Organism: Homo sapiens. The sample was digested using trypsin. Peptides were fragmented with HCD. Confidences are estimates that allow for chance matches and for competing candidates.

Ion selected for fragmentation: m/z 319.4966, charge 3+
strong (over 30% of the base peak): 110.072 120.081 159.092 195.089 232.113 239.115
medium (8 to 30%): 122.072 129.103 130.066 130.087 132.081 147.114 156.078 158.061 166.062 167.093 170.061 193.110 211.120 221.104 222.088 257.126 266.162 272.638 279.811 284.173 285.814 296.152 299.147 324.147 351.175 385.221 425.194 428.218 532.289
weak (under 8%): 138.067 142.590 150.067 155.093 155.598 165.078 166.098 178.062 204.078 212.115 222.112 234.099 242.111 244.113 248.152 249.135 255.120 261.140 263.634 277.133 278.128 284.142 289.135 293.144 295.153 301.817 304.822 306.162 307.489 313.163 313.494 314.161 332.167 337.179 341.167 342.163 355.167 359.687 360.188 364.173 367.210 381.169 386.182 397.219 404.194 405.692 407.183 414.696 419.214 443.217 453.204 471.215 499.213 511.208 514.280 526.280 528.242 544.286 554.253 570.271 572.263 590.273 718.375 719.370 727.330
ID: THWFTHK (99%)
Modifications: none
Elemental formula: C46H61N13O10
Explained intensity: 57%
From protein: Ankyrin repeat and MYND domain-containing protein 2 (ANKMY2, Q8IV38)
Location: 348-354
Organism: Homo sapiens
Neutral mass: 955.468 Da
Order not shown by the fragments: none
Peak labels:
| m/z | ion |
|---|---|
| 110.072 | immonium H |
| 120.081 | immonium F |
| 129.103 | y1-H2O |
| 130.087 | y1-NH3 |
| 142.590 | y2^2+ |
| 147.114 | y1 |
| 159.092 | immonium W |
| 211.120 | a2 |
| 221.104 | b2-H2O |
| 239.115 | b2 |
| 266.162 | y2-H2O |
| 284.173 | y2 |
| 285.814 | y6^3+ |
| 296.152 | internal HW-CO |
| 313.494 | precursor-H2O^3+ |
| 324.147 | internal HW |
| 351.175 | y5-NH3^2+ |
| 359.687 | y5^2+ |
| 367.210 | y3-H2O |
| 385.221 | y3 |
| 386.182 | internal FTH |
| 405.692 | b6^2+ |
| 407.183 | b3-H2O |
| 419.214 | y6-H2O^2+ |
| 425.194 | b3 |
| 428.218 | y6^2+ |
| 471.215 | internal HWF |
| 514.280 | y4-H2O |
| 532.289 | y4 |
| 554.253 | b4-H2O |
| 572.263 | b4 |
| 718.375 | y5 |